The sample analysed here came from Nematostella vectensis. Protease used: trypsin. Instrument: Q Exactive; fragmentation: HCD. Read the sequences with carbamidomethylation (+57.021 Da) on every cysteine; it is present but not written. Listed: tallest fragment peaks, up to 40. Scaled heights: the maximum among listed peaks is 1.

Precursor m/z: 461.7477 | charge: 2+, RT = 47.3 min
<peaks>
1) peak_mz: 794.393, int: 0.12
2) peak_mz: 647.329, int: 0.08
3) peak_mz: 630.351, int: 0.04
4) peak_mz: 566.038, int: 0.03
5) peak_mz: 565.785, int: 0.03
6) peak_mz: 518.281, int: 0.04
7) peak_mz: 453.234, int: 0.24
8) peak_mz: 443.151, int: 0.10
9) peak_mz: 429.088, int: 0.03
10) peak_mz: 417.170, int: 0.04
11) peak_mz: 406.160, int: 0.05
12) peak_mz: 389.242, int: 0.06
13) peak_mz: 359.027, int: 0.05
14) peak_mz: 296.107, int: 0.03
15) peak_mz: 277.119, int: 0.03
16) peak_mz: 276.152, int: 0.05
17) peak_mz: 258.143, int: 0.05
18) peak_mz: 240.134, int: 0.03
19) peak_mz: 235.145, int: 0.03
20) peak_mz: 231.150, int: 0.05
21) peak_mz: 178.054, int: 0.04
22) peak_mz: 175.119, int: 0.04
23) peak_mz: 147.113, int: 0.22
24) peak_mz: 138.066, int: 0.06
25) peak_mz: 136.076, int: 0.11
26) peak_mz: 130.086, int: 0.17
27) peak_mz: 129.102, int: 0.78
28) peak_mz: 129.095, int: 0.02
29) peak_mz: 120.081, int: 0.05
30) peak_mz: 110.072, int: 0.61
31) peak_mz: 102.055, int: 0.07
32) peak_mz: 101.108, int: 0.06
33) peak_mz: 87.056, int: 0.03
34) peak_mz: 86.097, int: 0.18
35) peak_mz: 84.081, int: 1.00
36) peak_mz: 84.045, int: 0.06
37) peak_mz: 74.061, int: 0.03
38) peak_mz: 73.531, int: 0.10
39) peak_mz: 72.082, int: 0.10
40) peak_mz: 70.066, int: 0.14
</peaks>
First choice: KFEELEK, confident
PTMs: none
Error: +0.1 ppm
Intensity explained: 65%
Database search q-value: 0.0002
From protein: Histidine kinase/HSP90-like ATPase domain-containing protein (NEMVEDRAFT_v1g181671, A7RT97)
Residues: 624-630
Protein's organism: Nematostella vectensis
Identified fragments:
* 147.113 = y1 +K
* 276.152 = y2 +E
* 389.242 = y3 +L
* 518.281 = y4 +E
* 794.393 = y6 +FE
* 647.329 = b5
* 129.102 = y1-H2O
* 130.086 = y1-NH3
* 258.143 = y2-H2O
* 101.108 = a1
* 453.234 = prec-NH3(2+)
* 406.160 = FEE internal
* 84.045 = imm(E-H2O)
* 84.081 = imm(K-NH3)
* 86.097 = imm(L/I)
* 102.055 = imm(E)
* 120.081 = imm(F)